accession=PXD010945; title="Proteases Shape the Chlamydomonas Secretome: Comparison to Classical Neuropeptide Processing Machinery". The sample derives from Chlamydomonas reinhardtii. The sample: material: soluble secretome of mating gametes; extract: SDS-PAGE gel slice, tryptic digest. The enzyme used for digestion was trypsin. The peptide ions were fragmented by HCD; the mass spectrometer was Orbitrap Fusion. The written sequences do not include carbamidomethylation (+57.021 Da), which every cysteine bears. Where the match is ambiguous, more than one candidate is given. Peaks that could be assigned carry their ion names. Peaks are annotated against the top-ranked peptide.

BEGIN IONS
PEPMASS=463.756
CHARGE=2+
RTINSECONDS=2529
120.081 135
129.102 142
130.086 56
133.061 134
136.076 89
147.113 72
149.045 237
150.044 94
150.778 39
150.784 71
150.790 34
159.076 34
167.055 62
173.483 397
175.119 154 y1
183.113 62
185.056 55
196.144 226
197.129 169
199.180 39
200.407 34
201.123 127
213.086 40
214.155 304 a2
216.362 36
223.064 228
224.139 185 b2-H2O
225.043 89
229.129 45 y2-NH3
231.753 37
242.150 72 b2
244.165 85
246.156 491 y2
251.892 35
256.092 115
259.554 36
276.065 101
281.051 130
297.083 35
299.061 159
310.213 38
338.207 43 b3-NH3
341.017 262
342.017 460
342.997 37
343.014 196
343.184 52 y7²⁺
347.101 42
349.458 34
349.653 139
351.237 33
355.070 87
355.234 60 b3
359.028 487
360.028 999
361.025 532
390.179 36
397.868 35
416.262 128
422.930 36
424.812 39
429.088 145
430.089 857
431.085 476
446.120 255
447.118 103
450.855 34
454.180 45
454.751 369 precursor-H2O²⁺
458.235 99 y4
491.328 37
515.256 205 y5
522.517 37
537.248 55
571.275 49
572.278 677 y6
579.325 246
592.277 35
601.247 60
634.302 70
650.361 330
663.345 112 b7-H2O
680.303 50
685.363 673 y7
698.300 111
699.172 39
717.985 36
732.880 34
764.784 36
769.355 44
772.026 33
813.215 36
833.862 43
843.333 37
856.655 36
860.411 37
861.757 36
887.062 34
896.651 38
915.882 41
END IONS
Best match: QLLGGPDAR
P(correct): 0.99
PTMs: none | Chemical formula: C39H67N13O13 | Calculated mass: 925.4981 Da | Backbone bonds with an ion: 6 of 8 | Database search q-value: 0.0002 | Protein: Uncharacterized protein (CHLRE_05g248100v5, A0A2K3DS08) | Taxon: Chlamydomonas reinhardtii | Measured neutral mass: 925.497 Da
Apparently also in the isolation window: DCAYGLAR [z=2] - b2 276.065, b3 347.101, y4 416.262, y5 579.325, y6 650.361